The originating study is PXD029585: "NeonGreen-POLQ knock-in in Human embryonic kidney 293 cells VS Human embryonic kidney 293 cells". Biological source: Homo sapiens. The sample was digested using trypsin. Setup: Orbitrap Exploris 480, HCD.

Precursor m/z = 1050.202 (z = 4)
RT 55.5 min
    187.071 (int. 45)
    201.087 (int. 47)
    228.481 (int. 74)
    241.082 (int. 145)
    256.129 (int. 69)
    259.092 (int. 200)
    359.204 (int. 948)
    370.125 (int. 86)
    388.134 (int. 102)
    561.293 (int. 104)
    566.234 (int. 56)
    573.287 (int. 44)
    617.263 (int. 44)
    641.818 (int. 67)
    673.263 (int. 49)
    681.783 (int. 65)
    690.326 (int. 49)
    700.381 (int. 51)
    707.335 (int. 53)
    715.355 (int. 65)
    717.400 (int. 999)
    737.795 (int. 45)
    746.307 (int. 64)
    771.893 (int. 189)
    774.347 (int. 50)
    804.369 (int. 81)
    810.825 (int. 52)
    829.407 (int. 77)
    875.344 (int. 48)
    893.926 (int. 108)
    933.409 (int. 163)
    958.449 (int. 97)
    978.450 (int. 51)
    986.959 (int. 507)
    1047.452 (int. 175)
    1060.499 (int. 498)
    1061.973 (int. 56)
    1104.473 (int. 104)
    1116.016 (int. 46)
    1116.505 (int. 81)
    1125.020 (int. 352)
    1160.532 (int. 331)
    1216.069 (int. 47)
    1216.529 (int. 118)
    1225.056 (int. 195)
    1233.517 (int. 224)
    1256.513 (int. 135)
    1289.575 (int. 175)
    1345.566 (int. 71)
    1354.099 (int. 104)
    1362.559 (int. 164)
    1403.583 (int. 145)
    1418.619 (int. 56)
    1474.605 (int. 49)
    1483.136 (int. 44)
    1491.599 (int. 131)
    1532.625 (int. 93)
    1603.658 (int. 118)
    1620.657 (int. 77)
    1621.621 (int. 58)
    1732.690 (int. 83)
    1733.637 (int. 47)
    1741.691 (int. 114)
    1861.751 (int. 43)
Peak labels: {"717.400": "y6", "359.204": "y6^2", "573.287": "y10^2", "641.818": "y11^2", "715.355": "y12^2", "771.893": "y13^2", "829.407": "y14^2", "893.926": "y15^2", "958.449": "y16^2", "986.959": "y17^2", "1060.499": "y18^2", "707.335": "y18^3", "1125.020": "y19^2", "1160.532": "y20^2", "1225.056": "y21^2", "1289.575": "y22^2", "1354.099": "y23^2", "1418.619": "y24^2", "1483.136": "y25^2", "690.326": "b6", "804.369": "b7", "933.409": "b8", "1047.452": "b9", "1104.473": "b10", "1233.517": "b11", "617.263": "b11^2", "1362.559": "b12", "681.783": "b12^2", "1491.599": "b13", "746.307": "b13^2", "1620.657": "b14", "810.825": "b14^2", "875.344": "b15^2", "700.381": "y6-NH3", "978.450": "y17-NH3^2", "1116.016": "y19-H2O^2", "1116.505": "y19-NH3^2", "256.129": "b3-H2O", "673.263": "b12-NH3^2", "737.795": "b13-NH3^2", "187.071": "GE internal", "201.087": "EA internal", "241.082": "EE-H2O internal", "259.092": "EE internal", "370.125": "EEE-H2O internal", "388.134": "EEE internal"}
Sequence: SSVMRENENGEEEEEEAEFGEEDLFHQQGDPRTTSR
Estimated confidence: 99%
PTMs: none
Elemental formula: C170H257N51O72S
Explained intensity: 83%
Protein: Lamin-B2 (LMNB2, Q03252)
Taxon: Homo sapiens
Residues whose order the peaks leave open: S1-E6, Q27-D30, P31-R36